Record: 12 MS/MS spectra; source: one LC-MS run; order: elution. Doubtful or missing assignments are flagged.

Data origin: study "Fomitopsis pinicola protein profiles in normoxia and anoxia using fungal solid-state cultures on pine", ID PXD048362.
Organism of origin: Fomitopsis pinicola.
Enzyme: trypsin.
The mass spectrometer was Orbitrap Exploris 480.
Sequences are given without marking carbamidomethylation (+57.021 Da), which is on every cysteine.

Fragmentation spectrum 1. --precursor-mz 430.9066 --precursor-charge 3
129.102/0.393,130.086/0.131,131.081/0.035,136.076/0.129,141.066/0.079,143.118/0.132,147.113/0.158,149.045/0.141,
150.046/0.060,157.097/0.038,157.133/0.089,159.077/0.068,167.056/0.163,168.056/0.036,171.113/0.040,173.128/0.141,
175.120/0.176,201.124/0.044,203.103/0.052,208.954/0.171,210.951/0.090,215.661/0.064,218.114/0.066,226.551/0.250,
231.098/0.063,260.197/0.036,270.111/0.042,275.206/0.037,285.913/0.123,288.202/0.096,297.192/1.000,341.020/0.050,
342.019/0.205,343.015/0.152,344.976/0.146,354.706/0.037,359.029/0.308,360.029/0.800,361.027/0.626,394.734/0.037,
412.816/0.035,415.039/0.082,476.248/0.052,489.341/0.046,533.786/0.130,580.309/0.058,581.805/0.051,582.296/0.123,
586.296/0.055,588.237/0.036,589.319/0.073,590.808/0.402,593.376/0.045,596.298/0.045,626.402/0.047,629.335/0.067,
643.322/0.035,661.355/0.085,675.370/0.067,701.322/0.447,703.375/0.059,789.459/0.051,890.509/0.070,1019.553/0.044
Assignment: LGTETYHTLKK
Confidence: 0.45
Alternative assignments: IGTETYHTLKK - 0.45
I/L variants: identical fragment masses.
Interpreted peaks for the first candidate: [(129.10, "y1-H2O"), (147.11, "y1"), (143.12, "a2"), (130.09, "y1-NH3"), (136.08, "Y immonium"), (589.32, "y10 2+"), (890.51, "y7"), (580.31, "y10-H2O 2+"), (789.46, "y6"), (626.40, "y5"), (489.34, "y4"), (1019.55, "y8"), (171.11, "b2"), (275.21, "y2")]

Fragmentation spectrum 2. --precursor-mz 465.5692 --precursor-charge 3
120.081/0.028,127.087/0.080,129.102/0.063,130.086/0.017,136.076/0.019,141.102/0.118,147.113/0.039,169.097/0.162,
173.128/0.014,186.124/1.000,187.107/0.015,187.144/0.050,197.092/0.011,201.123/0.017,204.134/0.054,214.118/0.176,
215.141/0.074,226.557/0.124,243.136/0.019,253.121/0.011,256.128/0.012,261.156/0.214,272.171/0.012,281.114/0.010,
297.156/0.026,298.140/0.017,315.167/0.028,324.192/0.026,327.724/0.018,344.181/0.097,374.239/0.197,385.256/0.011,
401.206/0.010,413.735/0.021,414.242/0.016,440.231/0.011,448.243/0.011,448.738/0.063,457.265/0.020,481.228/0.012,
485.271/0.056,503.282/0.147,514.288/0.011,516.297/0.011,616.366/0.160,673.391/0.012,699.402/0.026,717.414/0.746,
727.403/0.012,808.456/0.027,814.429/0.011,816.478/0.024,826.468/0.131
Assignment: KANAFAM[Oxidation]EMIPR
Confidence: 0.70
Alternative assignments: n/a
Interpreted peaks: [(120.08, "F immonium"), (297.16, "b3-NH3"), (272.17, "y2"), (385.26, "y3"), (516.30, "y4")]
Apparently also in the isolation window: NVTLELGGK (2+, m/z 465.77): y1 147.11, y2 204.13, b2 214.12, y3 261.16, b3 315.17, y4 374.24, y5 503.28, y6 616.37, y7 717.41, b7 727.40, y8 816.48

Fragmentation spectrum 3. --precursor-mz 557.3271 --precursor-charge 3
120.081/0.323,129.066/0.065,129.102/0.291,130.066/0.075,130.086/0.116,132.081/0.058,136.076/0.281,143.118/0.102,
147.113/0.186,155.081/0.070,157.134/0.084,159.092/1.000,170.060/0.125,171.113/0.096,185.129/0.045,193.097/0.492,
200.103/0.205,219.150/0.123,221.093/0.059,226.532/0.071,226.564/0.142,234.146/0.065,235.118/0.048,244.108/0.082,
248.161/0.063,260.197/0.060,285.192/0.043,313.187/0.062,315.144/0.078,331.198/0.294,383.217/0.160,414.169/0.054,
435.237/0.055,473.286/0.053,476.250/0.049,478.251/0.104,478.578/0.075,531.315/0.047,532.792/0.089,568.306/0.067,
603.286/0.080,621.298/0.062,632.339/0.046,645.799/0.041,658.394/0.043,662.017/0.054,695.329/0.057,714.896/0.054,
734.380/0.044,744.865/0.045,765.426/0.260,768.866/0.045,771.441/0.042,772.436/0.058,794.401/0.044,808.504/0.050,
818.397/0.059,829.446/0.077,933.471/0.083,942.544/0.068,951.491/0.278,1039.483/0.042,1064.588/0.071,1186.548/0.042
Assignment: KLNLPREELVVMTK
Confidence: 0.90
Alternative assignments: n/a
Calculated mass: 1668.9597 Da
Mass error: -0.1 ppm
Interpreted peaks: [(129.10, "y1-H2O"), (147.11, "y1"), (130.09, "y1-NH3"), (248.16, "y2"), (714.90, "y12 2+"), (771.44, "y13 2+")]
Apparently also in the isolation window: GYWGAALGEPHTVPSK (3+, m/z 557.28): b2 221.09, y2 234.15, y3 331.20, y5 531.32, y7 765.43, y9 951.49

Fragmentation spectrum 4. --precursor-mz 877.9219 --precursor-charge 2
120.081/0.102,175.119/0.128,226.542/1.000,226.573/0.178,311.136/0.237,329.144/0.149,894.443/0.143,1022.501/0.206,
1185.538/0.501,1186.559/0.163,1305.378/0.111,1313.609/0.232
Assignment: EAQLQYQDEQAYIR
Confidence: 0.90
Alternative assignments: n/a
Calculated mass: 1753.8271 Da
Mass error: +1.2 ppm
Interpreted peaks: [(1185.54, "y9"), (311.14, "b3-H2O"), (1313.61, "y10"), (1022.50, "y8"), (329.14, "b3"), (894.44, "y7"), (175.12, "y1")]

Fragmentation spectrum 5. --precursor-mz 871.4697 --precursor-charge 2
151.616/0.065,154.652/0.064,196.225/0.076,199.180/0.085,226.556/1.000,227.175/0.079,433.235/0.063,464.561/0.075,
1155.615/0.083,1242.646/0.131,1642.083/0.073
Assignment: LIATTSSGTASIYTLSR
Confidence: 0.60
Alternative assignments: n/a
Interpreted peaks: [(1242.65, "y12"), (199.18, "a2"), (1155.62, "y11"), (227.18, "b2")]

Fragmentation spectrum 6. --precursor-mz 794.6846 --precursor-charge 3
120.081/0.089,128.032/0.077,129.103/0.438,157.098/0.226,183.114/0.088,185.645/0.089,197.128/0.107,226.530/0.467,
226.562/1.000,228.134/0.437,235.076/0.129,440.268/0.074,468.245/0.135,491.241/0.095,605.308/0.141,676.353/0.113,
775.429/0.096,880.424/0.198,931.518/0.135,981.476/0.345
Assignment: GVAMSM[Oxidation]YNTDDSITGFAHSSFK
Confidence: 0.65
Alternative assignments: GVAM[Oxidation]SMYNTDDSITGFAHSSFK - 0.25
The peaks do not settle the modification site.
Interpreted peaks for the first candidate: [(129.10, "a2"), (228.13, "b3"), (981.48, "y9"), (157.10, "b2"), (880.42, "y8"), (605.31, "y5"), (468.25, "y4"), (235.08, "int. SM[Oxidation]"), (676.35, "y6"), (491.24, "y9 2+"), (120.08, "F immonium")]

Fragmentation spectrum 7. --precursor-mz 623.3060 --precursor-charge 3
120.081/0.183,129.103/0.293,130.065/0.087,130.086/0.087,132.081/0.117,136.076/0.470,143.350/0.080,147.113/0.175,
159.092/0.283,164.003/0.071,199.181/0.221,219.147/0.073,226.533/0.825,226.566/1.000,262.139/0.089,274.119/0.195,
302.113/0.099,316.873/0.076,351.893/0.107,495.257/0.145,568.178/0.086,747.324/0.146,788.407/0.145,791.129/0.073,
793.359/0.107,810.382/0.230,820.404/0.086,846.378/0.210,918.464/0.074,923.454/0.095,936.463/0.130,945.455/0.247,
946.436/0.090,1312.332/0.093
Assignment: YLMHSDVVLWEGYQK
Confidence: 0.90
Alternative assignments: n/a
Calculated mass: 1866.8975 Da
Mass error: -0.7 ppm
Interpreted peaks: [(136.08, "Y immonium"), (129.10, "y1-H2O"), (159.09, "W immonium"), (945.46, "b8"), (810.38, "y6"), (846.38, "b7"), (147.11, "y1"), (747.32, "b6"), (495.26, "y4"), (793.36, "y6-NH3"), (923.45, "y7"), (130.09, "y1-NH3")]

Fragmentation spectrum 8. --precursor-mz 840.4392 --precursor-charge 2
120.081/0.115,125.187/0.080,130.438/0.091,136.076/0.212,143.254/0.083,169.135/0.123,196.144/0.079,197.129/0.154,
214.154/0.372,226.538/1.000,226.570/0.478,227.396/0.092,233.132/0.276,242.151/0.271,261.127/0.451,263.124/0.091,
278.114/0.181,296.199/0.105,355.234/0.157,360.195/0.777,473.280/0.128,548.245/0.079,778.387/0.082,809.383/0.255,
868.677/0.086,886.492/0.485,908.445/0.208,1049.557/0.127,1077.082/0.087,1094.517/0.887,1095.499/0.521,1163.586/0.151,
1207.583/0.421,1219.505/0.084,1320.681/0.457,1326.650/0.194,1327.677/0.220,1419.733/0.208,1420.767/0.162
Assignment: M[Oxidation]LVLLGEVGGVEEYR
Confidence: 0.90
Alternative assignments: n/a
Calculated mass: 1678.8600 Da
Mass error: +2.3 ppm
Interpreted peaks: [(1094.52, "y10"), (360.20, "b3"), (1320.68, "y12"), (261.13, "b2"), (1207.58, "y11"), (233.13, "a2"), (809.38, "y7"), (136.08, "Y immonium"), (908.45, "y8"), (1419.73, "y13"), (197.13, "b2-CH4SO"), (473.28, "b4"), (296.20, "b3-CH4SO")]

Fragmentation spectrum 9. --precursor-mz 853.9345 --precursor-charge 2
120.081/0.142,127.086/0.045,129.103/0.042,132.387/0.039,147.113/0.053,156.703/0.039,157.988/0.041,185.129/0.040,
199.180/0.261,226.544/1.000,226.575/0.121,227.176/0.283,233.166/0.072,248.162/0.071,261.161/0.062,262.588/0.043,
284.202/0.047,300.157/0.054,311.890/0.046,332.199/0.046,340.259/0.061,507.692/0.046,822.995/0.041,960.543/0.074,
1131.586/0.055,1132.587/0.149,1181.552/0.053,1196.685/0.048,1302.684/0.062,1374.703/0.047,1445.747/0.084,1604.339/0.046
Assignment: LILADGTCAMNLWTK
Confidence: 0.90
Alternative assignments: n/a
Calculated mass: 1705.8531 Da
Mass error: +0.8 ppm
Interpreted peaks: [(227.18, "b2"), (199.18, "a2"), (248.16, "y2"), (340.26, "b3"), (300.16, "int. LAD"), (147.11, "y1"), (1181.55, "y10"), (129.10, "y1-H2O")]

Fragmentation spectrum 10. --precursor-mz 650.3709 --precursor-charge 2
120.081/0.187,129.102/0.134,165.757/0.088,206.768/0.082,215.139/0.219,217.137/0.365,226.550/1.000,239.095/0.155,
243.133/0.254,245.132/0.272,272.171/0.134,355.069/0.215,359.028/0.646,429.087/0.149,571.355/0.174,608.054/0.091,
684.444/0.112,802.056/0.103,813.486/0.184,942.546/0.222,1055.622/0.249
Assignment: MLLEELSLVPR
Confidence: 0.99
Alternative assignments: n/a
Calculated mass: 1298.7268 Da
Mass error: +0.3 ppm
Interpreted peaks: [(217.14, "a2"), (245.13, "b2"), (1055.62, "y9"), (813.49, "y7"), (571.36, "y5"), (272.17, "y2"), (684.44, "y6")]

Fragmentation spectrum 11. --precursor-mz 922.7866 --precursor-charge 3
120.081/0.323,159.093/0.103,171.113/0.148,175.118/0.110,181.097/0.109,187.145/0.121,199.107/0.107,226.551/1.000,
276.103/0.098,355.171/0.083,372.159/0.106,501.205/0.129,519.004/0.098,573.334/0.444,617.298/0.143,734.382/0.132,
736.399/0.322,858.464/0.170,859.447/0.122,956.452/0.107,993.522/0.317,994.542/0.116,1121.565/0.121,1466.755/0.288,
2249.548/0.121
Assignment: QM[Oxidation]IEVQLDPTEPTFQAWYPTVTR
Confidence: 0.90
Alternative assignments: n/a
Calculated mass: 2765.3371 Da
Mass error: +0.3 ppm
Interpreted peaks: [(573.33, "y5"), (120.08, "F immonium"), (736.40, "y6"), (993.52, "y8"), (1466.76, "y12"), (171.11, "int. PT-CO"), (617.30, "b5"), (501.21, "b4-NH3"), (1121.57, "y9"), (175.12, "y1"), (181.10, "int. PT-H2O"), (956.45, "b8-NH3"), (199.11, "int. PT"), (372.16, "b3-NH3"), (159.09, "W immonium"), (276.10, "b2")]

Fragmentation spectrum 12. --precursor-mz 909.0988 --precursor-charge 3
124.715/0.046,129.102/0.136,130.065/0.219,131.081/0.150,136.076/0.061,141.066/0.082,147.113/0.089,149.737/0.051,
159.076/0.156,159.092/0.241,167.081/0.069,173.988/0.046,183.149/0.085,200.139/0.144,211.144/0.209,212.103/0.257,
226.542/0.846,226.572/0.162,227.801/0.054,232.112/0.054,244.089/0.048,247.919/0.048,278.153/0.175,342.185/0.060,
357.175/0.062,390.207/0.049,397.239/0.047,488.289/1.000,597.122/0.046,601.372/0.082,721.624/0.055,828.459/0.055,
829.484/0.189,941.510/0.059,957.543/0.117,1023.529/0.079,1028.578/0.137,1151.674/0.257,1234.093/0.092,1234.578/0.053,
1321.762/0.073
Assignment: ASASDWDDFKTEGWTAQDLLPLMK
Confidence: 0.45
Alternative assignments: ASASDWDDFKTEGWTAQDLIPLMK - 0.45
I/L variants: identical fragment masses.
Interpreted peaks for the first candidate: [(488.29, "y4"), (212.10, "b3-H2O"), (159.09, "W immonium"), (211.14, "int. LP"), (829.48, "y7"), (278.15, "y2"), (159.08, "b2"), (131.08, "a2"), (1028.58, "y9"), (129.10, "y1-H2O"), (957.54, "y8"), (147.11, "y1"), (183.15, "int. LP-CO"), (601.37, "y5"), (141.07, "b2-H2O"), (357.18, "int. QDL"), (342.19, "int. PLM")]